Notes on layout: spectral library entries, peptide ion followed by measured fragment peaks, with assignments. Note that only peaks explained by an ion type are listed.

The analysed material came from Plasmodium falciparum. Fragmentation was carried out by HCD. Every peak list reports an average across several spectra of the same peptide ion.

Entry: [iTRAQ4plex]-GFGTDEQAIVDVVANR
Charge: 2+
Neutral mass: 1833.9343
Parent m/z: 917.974
[145.108]=136 <cleaved tag>
[158.092]=72 <y1-NH3>
[174.134]=109 <a1>
[175.119]=233 <y1>
[187.107]=38 <int VD-CO>
[202.130]=224 <b1>
[215.102]=37 <int VD>
[272.135]=103 <y2-NH3>
[289.162]=144 <y2>
[321.204]=146 <a2>
[343.173]=66 <y3-NH3>
[349.199]=134 <b2>
[360.199]=167 <y3>
[406.220]=168 <b3>
[459.267]=226 <y4>
[479.274]=59 <a4>
[489.258]=211 <b4-H2O>
[507.267]=71 <b4>
[541.309]=49 <y5-NH3>
[558.336]=988 <y5>
[604.285]=95 <b5-H2O>
[622.295]=1000 <b5>
[656.334]=42 <y6-NH3>
[673.363]=273 <y6>
[723.342]=53 <a6>
[751.338]=210 <b6>
[772.432]=274 <y7>
[851.402]=46 <a7>
[879.394]=239 <b7>
[885.515]=182 <y8>
[908.968]=113 <precursor-H2O 2+>
[909.469]=137 <precursor-NH3 2+>
[932.425]=33 <b8-H2O>
[950.433]=266 <b8>
[956.552]=227 <y9>
[1063.518]=105 <b9>
[1084.610]=114 <y10>
[1213.652]=158 <y11>
END
Match probability: 99%

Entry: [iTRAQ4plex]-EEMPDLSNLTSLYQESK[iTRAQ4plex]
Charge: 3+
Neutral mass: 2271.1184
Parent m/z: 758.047
[102.055]=107 <imm E>
[136.076]=1000 <imm Y>
[145.109]=302 <cleaved tag>
[173.129]=115 <int LS-CO>
[185.093]=161 <int PD-CO>
[200.140]=121 <int NL-CO>
[201.124]=182 <int LS>
[202.083]=138 <int SN>
[213.088]=168 <int PD>
[215.140]=106 <int LT>
[228.135]=162 <int NL>
[274.153]=110 <b1>
[291.216]=792 <y1>
[292.131]=123 <int YQ>
[378.249]=802 <y2>
[403.197]=290 <b2>
[489.280]=178 <y3-H2O>
[506.243]=128 <a3>
[507.292]=432 <y3>
[534.237]=801 <b3>
[617.341]=147 <y4-H2O>
[618.325]=314 <y4-NH3>
[635.353]=342 <y4>
[746.318]=924 <b5>
[798.416]=676 <y5>
[859.403]=309 <b6>
[911.503]=171 <y6>
[928.422]=235 <b7-H2O>
[946.434]=148 <b7>
[998.533]=280 <y7>
[1042.468]=124 <b8-H2O>
[1060.477]=358 <b8>
[1099.581]=266 <y8>
END
Match probability: 99%

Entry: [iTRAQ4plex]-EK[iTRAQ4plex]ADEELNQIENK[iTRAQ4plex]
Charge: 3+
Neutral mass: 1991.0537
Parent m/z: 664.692
[145.109]=77 <cleaved tag>
[291.215]=228 <y1>
[309.197]=37 <b3 2+>
[366.710]=751 <b4 2+>
[379.220]=33 <y5-H2O 2+>
[405.258]=435 <y2>
[431.232]=234 <b5 2+>
[486.747]=33 <b6-H2O 2+>
[495.753]=1000 <b6 2+>
[516.290]=482 <y3-H2O>
[534.300]=910 <y3>
[543.290]=29 <b7-H2O 2+>
[546.349]=41 <b2>
[552.295]=463 <b7 2+>
[588.311]=84 <int K[iTRAQ4plex]ADE>
[600.310]=44 <b8-H2O 2+>
[600.805]=101 <b8-NH3 2+>
[609.316]=722 <b8 2+>
[617.387]=51 <b3>
[630.359]=27 <y4-NH3>
[647.385]=600 <y4>
[658.687]=55 <precursor-H2O 3+>
[659.017]=316 <precursor-NH3 3+>
[673.346]=412 <b9 2+>
[721.376]=41 <b10-NH3 2+>
[732.413]=206 <b4>
[757.431]=41 <y5-H2O>
[758.418]=133 <y5-NH3>
[775.444]=95 <y5>
[861.457]=82 <b5>
[872.460]=46 <y6-NH3>
[889.486]=116 <y6>
[962.506]=27 <a6>
[990.498]=171 <b6>
[1103.583]=40 <b7>
END
Match probability: 99%

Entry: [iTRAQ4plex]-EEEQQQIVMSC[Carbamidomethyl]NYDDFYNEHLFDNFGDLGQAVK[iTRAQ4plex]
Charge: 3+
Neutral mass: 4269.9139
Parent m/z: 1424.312
[110.069]=261 <imm H>
[136.073]=221 <imm Y>
[145.105]=223 <cleaved tag>
[186.083]=50 <int GQ>
[216.093]=67 <int NE-CO>
[226.077]=55 <int NE-H2O>
[230.072]=55 <int DN>
[244.088]=90 <int NE>
[246.152]=71 <a1>
[251.145]=52 <int HL>
[257.119]=97 <int QQ>
[274.146]=128 <b1>
[291.209]=1000 <y1>
[390.276]=243 <y2>
[403.187]=139 <b2>
[461.312]=207 <y3>
[504.236]=65 <a3>
[532.228]=318 <b3>
[632.293]=74 <a4>
[646.390]=169 <y5>
[660.285]=307 <b4>
[759.474]=178 <y6>
[760.348]=53 <a5>
[788.344]=315 <b5>
[888.406]=74 <a6>
[916.402]=413 <b6>
[931.518]=80 <y8>
[1029.484]=169 <b7>
[1078.587]=51 <y9>
[1128.552]=88 <b8>
[1192.629]=51 <y10>
END
Match probability: 99%